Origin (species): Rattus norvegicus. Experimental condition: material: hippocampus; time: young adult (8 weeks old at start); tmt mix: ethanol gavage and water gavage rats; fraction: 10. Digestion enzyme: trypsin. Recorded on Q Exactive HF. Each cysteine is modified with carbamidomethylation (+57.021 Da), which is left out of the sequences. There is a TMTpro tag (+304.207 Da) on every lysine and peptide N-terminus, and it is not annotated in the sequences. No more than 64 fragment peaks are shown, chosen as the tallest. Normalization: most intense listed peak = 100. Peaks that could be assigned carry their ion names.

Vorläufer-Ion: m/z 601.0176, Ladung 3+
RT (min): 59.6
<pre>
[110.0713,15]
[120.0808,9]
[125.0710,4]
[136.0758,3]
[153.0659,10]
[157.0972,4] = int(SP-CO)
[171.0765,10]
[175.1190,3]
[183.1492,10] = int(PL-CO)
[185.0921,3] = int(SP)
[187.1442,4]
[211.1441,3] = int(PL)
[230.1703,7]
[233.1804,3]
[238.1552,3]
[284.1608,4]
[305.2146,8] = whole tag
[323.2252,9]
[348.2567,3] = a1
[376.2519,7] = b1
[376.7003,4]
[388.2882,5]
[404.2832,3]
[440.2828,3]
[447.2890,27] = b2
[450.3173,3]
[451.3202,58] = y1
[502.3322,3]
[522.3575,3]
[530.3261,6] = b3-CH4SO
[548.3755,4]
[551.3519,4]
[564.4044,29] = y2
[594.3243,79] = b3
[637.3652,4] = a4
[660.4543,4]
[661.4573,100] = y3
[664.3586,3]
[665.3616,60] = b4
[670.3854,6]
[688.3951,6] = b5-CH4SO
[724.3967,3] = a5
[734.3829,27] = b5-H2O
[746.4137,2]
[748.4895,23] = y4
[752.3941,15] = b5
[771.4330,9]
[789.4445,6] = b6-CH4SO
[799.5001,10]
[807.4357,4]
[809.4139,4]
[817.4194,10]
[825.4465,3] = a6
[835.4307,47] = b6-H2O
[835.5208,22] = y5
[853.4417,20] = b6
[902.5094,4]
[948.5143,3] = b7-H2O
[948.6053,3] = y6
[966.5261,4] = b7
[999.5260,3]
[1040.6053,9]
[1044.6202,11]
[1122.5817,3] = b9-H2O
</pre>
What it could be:
1) AAM(ox)ASTLSSPLK | secure, 99%
Modifications: oxidation on M3 | Calculated mass: 1800.0312 Da | Bonds covered: 11 of 11 | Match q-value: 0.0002 | Source protein: Ankyrin-3 (Ank3, O70511) | Residues: 1693-1704 | Species: Rattus norvegicus